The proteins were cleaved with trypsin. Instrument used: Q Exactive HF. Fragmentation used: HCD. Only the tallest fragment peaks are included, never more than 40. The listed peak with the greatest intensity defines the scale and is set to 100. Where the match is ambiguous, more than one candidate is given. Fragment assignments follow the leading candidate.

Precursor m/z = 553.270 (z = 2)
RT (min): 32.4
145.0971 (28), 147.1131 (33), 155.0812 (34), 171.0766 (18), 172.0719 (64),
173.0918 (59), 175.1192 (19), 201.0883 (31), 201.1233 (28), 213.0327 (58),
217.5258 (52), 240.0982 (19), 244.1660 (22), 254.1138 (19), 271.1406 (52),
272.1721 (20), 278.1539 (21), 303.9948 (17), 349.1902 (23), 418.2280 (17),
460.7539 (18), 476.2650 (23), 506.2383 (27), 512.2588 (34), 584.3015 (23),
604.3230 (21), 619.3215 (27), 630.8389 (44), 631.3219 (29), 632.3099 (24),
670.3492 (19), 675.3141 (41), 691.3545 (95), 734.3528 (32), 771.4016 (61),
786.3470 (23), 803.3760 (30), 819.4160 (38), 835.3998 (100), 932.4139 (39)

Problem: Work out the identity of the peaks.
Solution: 175.1192 = y1; 272.1721 = y2; 506.2383 = y4; 619.3215 = y5; 734.3528 = y6; 835.3998 = y7; 172.0719 = b2; 271.1406 = b3; 670.3492 = y6-64; 771.4016 = y7-64; 254.1138 = b3-17

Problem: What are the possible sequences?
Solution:
* NGVTDLSM[Oxidation]PR | 99%